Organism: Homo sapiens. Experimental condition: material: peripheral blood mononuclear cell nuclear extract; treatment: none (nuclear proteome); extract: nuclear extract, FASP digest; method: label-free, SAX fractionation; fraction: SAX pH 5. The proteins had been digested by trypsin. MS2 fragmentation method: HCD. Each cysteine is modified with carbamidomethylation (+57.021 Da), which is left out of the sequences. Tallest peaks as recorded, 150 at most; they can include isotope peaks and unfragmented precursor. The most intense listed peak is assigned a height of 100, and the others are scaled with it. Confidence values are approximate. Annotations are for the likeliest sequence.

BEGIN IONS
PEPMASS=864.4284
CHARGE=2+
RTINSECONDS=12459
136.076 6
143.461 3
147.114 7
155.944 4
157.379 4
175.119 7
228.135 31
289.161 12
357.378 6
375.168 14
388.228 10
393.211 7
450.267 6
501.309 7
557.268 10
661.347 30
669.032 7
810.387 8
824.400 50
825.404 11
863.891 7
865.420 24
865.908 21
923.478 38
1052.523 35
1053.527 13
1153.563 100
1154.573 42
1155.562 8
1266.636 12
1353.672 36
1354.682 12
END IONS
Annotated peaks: [(175.12, "y1 +R"), (289.16, "y2 +N"), (388.23, "y3 +V"), (501.31, "y4 +L"), (661.35, "y5 +C"), (824.40, "y6 +Y"), (923.48, "y7 +V"), (1052.52, "y8 +E"), (1153.56, "y9 +T"), (1266.64, "y10 +L"), (1353.67, "y11 +S"), (228.14, "b3 +GGI"), (375.17, "b4 +M[Oxidation]"), (557.27, "b6-18"), (136.08, "immonium Y"), (825.40, "y6 iso1"), (1053.53, "y8 iso1"), (1154.57, "y9 iso1"), (1354.68, "y11 iso1")]
Peptide: GGIM[Oxidation]SLTEVYCLVNR - 0.99
Modified residues: oxidation on M4; Monoisotopic mass: 1726.8382 Da; Error: +2.3 ppm; Bond coverage: 12 of 14; Protein's organism: Homo sapiens; Observed mass: 1726.842 Da